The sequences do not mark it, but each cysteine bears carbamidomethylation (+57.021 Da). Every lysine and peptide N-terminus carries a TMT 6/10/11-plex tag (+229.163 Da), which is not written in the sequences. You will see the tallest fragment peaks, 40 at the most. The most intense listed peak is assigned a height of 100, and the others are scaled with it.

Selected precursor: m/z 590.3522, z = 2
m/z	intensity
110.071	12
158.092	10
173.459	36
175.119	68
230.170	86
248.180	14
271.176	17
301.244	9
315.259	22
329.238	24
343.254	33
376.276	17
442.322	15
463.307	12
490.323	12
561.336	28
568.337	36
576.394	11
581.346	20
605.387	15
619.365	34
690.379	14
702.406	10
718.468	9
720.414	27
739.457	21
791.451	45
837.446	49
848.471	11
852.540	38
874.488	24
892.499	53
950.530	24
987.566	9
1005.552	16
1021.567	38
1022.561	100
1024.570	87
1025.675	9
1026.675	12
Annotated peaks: 175.119 (y1 +R), 561.336 (y5), 690.379 (y6 +E), 837.446 (y7 +F), 343.254 (b1 +L), 490.323 (b2 +F), 619.365 (b3 +E), 720.414 (b4 +T), 791.451 (b5 +A), 892.499 (b6 +T), 158.092 (y1-NH3), 271.176 (y2-NH3), 702.406 (b4-H2O), 874.488 (b6-H2O), 987.566 (b7-H2O), 315.259 (a1), 581.346 (p-H2O^2), 230.170 (cleaved tag)
Best hit: LFETATLR
Assignment confidence: secure, 99%
Modifications: only the fixed ones | Calculated monoisotopic mass: 1178.6862 Da | Precursor mass error: +3.1 ppm | Matched intensity: 50% | Backbone bonds with an ion: 7 of 7 | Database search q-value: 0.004 | Source protein: Endoplasmin (HSP90B1, P14625) | Protein positions: 717-724 | Species: Homo sapiens | Specificity: one end was not made by the enzyme | Stretches of unproven order: none

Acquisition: The sample comes from Homo sapiens. Sample conditions: material: sperm from semen; clinical group: normal. Protein cleavage by trypsin. Recorded with HCD fragmentation (instrument: Orbitrap Fusion).